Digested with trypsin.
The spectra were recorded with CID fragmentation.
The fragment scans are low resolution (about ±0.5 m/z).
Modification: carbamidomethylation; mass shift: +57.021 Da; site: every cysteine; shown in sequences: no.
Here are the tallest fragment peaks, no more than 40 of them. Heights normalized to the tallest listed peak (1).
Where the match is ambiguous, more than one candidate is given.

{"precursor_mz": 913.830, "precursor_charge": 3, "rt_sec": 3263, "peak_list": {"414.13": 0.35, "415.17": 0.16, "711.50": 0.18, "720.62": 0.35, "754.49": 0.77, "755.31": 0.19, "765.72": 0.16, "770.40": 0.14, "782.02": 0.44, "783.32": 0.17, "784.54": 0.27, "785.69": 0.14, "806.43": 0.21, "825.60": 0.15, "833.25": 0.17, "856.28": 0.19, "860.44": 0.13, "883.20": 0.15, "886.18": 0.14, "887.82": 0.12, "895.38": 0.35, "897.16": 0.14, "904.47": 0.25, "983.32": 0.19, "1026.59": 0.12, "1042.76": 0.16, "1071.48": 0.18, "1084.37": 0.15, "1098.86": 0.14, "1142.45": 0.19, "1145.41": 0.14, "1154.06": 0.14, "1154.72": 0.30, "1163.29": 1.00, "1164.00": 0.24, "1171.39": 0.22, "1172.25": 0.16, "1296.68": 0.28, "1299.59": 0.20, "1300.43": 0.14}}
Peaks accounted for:
414.13 → y4+
856.28 → y8+
1071.48 → y10+
1142.45 → y11+
720.62 → y14++
784.54 → y15++
983.32 → y20++
1026.59 → y21++
1084.37 → y22++
1171.39 → b13+
1299.59 → b14+
1163.29 → b24++
1296.68 → b27++
1154.06 → b24-H2O++
1172.25 → b13+ iso1
1300.43 → b14+ iso1
Leading candidate: STNVAVDSGGGLLKPTVASQNQSLPVAK via the M+1 peak (prob. 90%)
Modifications: none | Theoretical neutral mass: 2737.4610 Da | Matched intensity: 45% | Measured neutral mass: 2738.468 Da (M+1 peak) | Residues whose order the peaks leave open: S1-V6, G9-L13, P15-V17, S19-Q20, N21-L24, P25-A27